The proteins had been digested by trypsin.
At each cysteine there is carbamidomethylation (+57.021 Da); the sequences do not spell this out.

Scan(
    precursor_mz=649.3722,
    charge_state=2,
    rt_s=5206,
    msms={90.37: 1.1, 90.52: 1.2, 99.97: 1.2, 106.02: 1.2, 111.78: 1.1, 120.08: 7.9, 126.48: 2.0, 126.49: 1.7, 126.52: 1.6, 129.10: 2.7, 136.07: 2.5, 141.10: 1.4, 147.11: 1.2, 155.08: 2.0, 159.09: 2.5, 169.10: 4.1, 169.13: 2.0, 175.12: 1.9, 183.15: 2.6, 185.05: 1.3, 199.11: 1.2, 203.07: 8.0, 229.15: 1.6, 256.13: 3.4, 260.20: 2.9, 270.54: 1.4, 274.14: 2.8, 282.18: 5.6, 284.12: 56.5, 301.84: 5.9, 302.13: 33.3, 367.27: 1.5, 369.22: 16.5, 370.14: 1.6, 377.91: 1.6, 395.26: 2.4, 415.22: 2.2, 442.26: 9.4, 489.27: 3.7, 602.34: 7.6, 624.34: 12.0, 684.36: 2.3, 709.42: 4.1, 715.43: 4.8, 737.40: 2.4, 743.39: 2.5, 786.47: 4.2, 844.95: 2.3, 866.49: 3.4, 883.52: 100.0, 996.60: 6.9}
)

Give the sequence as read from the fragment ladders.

Precursor m/z 649.3722, charge 2+, neutral mass 1296.730 Da.

From the C-terminus, the y series, with water plus one proton (19.018) as its origin:
y1 147.11: +128.09 = K
y2 260.20: +113.09 = L/I
y4 489.27: +229.07 = tentatively D + N, order unknown
y5 602.34: +113.07 = L/I
y6 715.43: +113.09 = L/I
y7 786.47: +71.04 = A
y8 883.52: +97.05 = P
y9 996.60: +113.08 = L/I
Whole peptide (MH+) minus the last y ion: 301.14 = a gap, not read here

b ions in order from the N-terminus, measured from a proton (1.007):
b2 203.07: +202.06 = tentatively A + M, or D + S, order unknown
b3 302.13: +99.06 = V
b4 415.22: +113.09 = L/I

Sequence with mass gaps: (202.06 Da)VLPALL(229.07 Da)LK. Mass does not tell L from I, so L stands for either.

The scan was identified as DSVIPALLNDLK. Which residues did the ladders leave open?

- DS: calculated 202.059, observed 202.06
- ND: calculated 229.070, observed 229.07
Total: 1296.729 Da calculated, 1296.730 Da from the precursor.

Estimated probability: 99%
Ion assignments: y8+ at 883.52, b3-H2O+ at 284.12, b3+ at 302.13, y8++ at 442.26, b2+ at 203.07, y5+ at 602.34, y9+ at 996.60, internal IPA at 282.18, y6+ at 715.43, y7+ at 786.47, internal PA at 169.10, y4+ at 489.27, y8-NH3+ at 866.49, y2+ at 260.20, a3+ at 274.14, y1-H2O+ at 129.10, internal IPAL at 395.26, b4+ at 415.22, internal PA-CO at 141.10, b2-H2O+ at 185.05, y1+ at 147.11